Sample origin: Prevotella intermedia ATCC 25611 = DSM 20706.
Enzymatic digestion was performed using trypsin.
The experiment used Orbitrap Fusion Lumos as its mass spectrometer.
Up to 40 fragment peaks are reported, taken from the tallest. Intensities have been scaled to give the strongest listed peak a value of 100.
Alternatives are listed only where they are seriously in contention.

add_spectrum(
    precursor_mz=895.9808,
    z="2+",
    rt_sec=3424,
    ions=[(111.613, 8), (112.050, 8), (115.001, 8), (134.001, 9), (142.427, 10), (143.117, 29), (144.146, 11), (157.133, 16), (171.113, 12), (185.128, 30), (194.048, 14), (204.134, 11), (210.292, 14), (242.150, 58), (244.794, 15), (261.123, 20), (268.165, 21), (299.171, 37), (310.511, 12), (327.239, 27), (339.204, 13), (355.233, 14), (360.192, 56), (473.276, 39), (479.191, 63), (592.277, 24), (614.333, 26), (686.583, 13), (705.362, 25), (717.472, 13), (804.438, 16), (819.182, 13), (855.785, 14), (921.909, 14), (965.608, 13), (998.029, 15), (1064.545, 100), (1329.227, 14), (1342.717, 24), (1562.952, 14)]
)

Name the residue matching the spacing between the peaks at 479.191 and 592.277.
The gap comes to 113.086. The residue that fits is leucine or isoleucine (L/I), residue mass 113.084.

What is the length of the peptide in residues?
Peptide length = 16 residues.

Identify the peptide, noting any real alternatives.
ALGIQMIPYVLIC[+57.0215]DGK
Reliability: secure
Lower-ranked matches: none

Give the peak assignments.
143.117 int LG-CO; 157.133 a2; 171.113 int LG; 185.128 b2; 204.134 y2; 242.150 b3; 261.123 int PY; 299.171 int GIQ; 327.239 a4; 355.233 b4; 360.192 int PYV; 473.276 int IPYV; 479.191 y4; 592.277 y5; 614.333 b6; 705.362 y6; 804.438 y7; 1064.545 y9

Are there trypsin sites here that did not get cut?
Zero.

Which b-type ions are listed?
b2, b3, b4 and b6.